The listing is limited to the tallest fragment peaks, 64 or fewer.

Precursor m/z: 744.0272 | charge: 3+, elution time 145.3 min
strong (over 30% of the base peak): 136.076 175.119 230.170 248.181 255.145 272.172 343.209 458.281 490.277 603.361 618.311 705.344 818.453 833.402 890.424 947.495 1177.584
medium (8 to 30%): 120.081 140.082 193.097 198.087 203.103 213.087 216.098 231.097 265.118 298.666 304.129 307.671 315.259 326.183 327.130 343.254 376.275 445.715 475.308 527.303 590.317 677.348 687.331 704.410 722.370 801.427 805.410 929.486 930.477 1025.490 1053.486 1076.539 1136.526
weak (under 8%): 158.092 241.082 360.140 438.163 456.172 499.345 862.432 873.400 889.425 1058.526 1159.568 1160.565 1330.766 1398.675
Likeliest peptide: [+229.1629]-LDC[+57.0215]SQGYTEENTIFAPR
Certainty: near certain, 99%
Alternatives: n/a
Elemental formula: C93[13C]4H149N24[15N]O33S | Calculated monoisotopic mass: 2229.0575 Da | Precursor mass error: +1.0 ppm | Share of listed intensity explained: 82% | Bond coverage: 16 of 16 | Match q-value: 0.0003 | Protein match: Protein PBDC1 (PBDC1, Q9BVG4) | Location: 123-139 | Organism: Homo sapiens | Residues whose order the peaks leave open: none
Fragment matches: 136.076 -> imm(Y), 890.424 -> b6, 490.277 -> y4, 458.281 -> b2, 230.170 -> intact tag, 833.402 -> b5, 255.145 -> y2-17, 272.172 -> y2, 343.209 -> y3, 618.311 -> b3, 705.344 -> b4, 818.453 -> y7, 603.361 -> y5, 175.119 -> y1, 1177.584 -> y10, 947.495 -> y8, 1053.486 -> b7, 1076.539 -> y9, 704.410 -> y6, 231.097 -> internal TE, 343.254 -> b1, 805.410 -> a5, 677.348 -> a4, 1025.490 -> a7, 216.098 -> internal SQ, 687.331 -> b4-18, 198.087 -> internal SQ-18, 801.427 -> y7-17, 203.103 -> internal TE-28, 929.486 -> y8-18, 590.317 -> a3, 120.081 -> imm(F), 213.087 -> internal TE-18, 315.259 -> a1, 326.183 -> y3-17, 265.118 -> internal YT, 1136.526 -> b8-18, 862.432 -> a6, 360.140 -> internal TEE, 1160.565 -> y10-17, 1058.526 -> y9-18, 873.400 -> b6-17, 158.092 -> y1-17, 1159.568 -> y10-18

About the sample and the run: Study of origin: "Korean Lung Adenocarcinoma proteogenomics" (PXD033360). Organism of origin: Homo sapiens. Sample conditions: material: lung tissue; clinical group: never-smoker lung adenocarcinoma without EGFR or ALK alteration; extract: tryptic peptides, high-pH reversed-phase fraction, global proteome; fraction: 5. The digest was prepared with trypsin. Acquisition details: instrument Q Exactive, fragmentation HCD.